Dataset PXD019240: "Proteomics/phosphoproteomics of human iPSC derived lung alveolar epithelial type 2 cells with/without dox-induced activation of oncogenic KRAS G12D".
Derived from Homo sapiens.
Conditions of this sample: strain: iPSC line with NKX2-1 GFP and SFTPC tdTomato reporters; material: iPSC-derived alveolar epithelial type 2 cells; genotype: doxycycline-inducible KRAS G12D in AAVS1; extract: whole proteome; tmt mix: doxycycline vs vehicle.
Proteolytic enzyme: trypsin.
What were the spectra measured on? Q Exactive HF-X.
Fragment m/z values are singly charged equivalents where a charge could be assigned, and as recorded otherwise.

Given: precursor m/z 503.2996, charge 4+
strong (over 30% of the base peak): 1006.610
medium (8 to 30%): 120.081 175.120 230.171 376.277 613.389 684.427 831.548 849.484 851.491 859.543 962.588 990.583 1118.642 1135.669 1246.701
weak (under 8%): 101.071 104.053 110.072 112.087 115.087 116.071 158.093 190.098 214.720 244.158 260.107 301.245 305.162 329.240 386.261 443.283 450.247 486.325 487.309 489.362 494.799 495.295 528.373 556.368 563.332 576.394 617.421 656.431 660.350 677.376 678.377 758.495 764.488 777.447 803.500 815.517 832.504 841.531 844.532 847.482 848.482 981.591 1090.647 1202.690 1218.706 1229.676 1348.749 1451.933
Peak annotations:
| m/z | ion |
|---|---|
| 376.277 | y1 |
| 617.421 | y3 |
| 764.488 | y4 |
| 758.495 | b3 |
| 859.543 | b4 |
| 990.583 | b5 |
| 1118.642 | b6 |
| 1246.701 | b7 |
| 486.325 | y2-H2O |
| 487.309 | y2-NH3 |
| 244.158 | y2-NH3^2+ |
| 841.531 | b4-H2O |
| 1229.676 | b7-NH3 |
| 831.548 | a4 |
| 962.588 | a5 |
| 1090.647 | a6 |
| 1218.706 | a7 |
| 101.071 | immonium Q |
| 104.053 | immonium M |
| 120.081 | immonium F |
| 230.171 | intact tag |
Leading candidate: (+229.16)-K(+229.16)GNTMQQFLQK(+229.16) [0.99]
Modified residues: a TMT 6/10/11-plex tag on the N-terminus, a TMT 6/10/11-plex tag on K1 and a TMT 6/10/11-plex tag on K11 | Formula: C81[13C]12H155N20[15N]3O23S | Monoisotopic mass: 2009.1701 Da | Precursor error: -0.4 ppm | From protein: Protein FAM50A (FAM50A, Q14320) | Position in protein: 219-229 | Species: Homo sapiens | Order not fixed by the main ion series: K1-N3, L9-Q10